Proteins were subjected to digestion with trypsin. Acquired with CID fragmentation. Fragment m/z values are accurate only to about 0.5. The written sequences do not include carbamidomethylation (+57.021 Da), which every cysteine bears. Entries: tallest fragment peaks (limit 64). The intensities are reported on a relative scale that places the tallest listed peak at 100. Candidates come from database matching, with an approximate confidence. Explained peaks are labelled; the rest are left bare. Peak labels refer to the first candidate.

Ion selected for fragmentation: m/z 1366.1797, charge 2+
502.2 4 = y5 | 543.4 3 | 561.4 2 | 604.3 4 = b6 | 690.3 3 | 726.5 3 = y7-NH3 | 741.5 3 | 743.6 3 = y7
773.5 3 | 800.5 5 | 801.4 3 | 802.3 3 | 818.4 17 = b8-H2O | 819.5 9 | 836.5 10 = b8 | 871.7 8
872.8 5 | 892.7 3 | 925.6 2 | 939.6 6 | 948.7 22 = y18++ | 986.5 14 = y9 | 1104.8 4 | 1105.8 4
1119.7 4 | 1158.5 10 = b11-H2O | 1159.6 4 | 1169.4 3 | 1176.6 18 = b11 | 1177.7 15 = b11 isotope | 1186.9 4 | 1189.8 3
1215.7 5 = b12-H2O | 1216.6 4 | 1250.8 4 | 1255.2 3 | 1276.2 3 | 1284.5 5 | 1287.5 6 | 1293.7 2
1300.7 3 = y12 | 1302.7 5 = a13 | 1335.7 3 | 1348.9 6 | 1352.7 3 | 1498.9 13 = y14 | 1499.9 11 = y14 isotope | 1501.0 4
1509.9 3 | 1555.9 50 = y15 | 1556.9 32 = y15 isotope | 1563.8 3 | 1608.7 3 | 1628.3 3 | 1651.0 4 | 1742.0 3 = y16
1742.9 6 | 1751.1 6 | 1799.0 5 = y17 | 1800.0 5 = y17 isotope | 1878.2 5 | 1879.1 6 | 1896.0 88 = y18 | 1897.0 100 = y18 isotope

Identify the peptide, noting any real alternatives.
ASGLFQTMPGWGPTNTVDQQINAAVK (prob. 99%)

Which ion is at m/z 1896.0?
It is y18 at m/z 1896.0: the last 18 residues (PGWGPTNTVDQQINAAVK), charge 1+.

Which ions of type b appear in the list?
b6, b8 and b11.

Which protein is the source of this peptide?
Probable transglycosylase IsaA (isaA, A6QK59), residues 196 to 221.

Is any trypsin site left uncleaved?
None were missed.